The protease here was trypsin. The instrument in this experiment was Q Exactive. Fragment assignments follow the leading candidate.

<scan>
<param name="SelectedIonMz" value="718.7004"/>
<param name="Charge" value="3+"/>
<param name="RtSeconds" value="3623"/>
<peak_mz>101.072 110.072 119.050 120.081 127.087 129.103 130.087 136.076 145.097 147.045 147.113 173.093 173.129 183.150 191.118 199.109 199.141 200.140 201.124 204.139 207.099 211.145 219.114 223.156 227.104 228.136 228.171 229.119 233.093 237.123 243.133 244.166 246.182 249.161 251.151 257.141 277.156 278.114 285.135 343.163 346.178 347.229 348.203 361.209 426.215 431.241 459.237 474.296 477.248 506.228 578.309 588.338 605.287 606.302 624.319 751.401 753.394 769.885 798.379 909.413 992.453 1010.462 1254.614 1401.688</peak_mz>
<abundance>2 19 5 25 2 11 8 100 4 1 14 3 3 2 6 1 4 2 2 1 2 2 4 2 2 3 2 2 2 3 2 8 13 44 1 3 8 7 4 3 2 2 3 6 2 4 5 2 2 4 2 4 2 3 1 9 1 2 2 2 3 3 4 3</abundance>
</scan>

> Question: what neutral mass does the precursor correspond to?
2153.079 Da, calculated as (m/z − 1.00728) × 3.

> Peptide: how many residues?
The peptide is 18 residues long.

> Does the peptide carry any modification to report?
Negative.

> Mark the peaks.
* 147.113 = y1
* 246.182 = y2
* 361.209 = y3
* 474.296 = y4
* 588.338 = y5
* 751.401 = y6
* 1254.614 = y11
* 1401.688 = y12
* 769.885 = y13(2+)
* 277.156 = b2
* 753.394 = b6
* 129.103 = y1-H2O
* 130.087 = y1-NH3
* 228.171 = y2-H2O
* 249.161 = a2
* 173.129 = internal-TV-CO
* 183.150 = internal-PL-CO
* 199.109 = internal-EP-CO
* 200.140 = internal-NI-CO
* 201.124 = internal-TV
* 211.145 = internal-PL
* 223.156 = internal-LH-CO
* 227.104 = internal-EP
* 228.136 = internal-NI
* 229.119 = internal-ID
* 243.133 = internal-IE
* 251.151 = internal-LH
* 257.141 = internal-HF-CO
* 278.114 = internal-YN
* 285.135 = internal-HF
* 343.163 = internal-NID
* 348.203 = internal-PLH
* 477.248 = internal-EPLH
* 506.228 = internal-YNID
* 110.072 = imm H
* 120.081 = imm F
* 136.076 = imm Y

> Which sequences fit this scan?
* YIEPLHFSTDTVYNIDVK (very strong, 99%)

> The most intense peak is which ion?
m/z 136.076: imm Y, the immonium ion of tyrosine.